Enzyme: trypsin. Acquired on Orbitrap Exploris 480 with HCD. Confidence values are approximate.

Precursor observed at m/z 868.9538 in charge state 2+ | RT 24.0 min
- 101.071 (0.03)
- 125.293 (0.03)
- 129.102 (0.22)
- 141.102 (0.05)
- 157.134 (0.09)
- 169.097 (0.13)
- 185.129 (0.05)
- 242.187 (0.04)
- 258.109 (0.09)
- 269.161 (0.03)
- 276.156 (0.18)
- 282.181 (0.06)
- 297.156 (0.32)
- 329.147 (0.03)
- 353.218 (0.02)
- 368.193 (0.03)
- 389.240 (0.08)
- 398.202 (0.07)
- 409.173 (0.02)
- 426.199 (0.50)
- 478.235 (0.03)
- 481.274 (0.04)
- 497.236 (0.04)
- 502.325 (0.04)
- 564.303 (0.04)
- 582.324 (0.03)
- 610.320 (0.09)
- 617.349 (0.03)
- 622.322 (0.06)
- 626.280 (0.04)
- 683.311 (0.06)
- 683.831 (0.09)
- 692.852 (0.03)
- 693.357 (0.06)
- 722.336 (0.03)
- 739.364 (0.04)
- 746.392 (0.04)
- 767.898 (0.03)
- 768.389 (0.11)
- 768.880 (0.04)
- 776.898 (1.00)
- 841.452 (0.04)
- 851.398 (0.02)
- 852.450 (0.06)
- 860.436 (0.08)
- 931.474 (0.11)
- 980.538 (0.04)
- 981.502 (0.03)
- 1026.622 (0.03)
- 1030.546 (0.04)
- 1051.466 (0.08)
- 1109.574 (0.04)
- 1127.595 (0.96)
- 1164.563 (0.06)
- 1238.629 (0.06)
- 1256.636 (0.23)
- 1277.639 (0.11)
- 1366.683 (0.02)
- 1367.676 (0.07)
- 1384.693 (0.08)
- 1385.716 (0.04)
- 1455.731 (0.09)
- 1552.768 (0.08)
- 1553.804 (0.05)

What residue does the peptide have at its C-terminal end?
Glutamate, E.

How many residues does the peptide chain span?
The peptide has 16 residues.

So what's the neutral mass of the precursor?
Evaluating 2 × (m/z − 1.00728) gives 1735.893 Da.

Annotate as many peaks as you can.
{"276.156": "y2 +KE", "389.240": "y3 +L", "502.325": "y4 +L", "617.349": "y5 +D", "746.392": "y6 +E", "860.436": "y7 +N", "931.474": "y8 +A", "1030.546": "y9 +V", "1127.595": "y10 +P", "564.303": "y10++", "1256.636": "y11 +E", "1384.693": "y12 +Q", "692.852": "y12++", "1455.731": "y13 +A", "776.898": "y14++ +P", "185.129": "b2 +AL", "282.181": "b3 +P", "353.218": "b4 +A", "481.274": "b5 +Q", "610.320": "b6 +E", "1109.574": "y10-H2O", "1238.629": "y11-H2O", "1366.683": "y12-H2O", "1367.676": "y12-NH3", "767.898": "y14-H2O++", "768.389": "y14-NH3++", "157.134": "a2", "582.324": "a6", "141.102": "internal PA-CO", "169.097": "internal PA", "242.187": "internal LK", "258.109": "internal QE", "297.156": "internal PAQ", "329.147": "internal AQE", "426.199": "internal PAQE", "622.322": "internal PAQEPV", "626.280": "internal PVANED", "101.071": "imm Q"}

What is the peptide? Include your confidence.
ALPAQEPVANEDLLKE 90%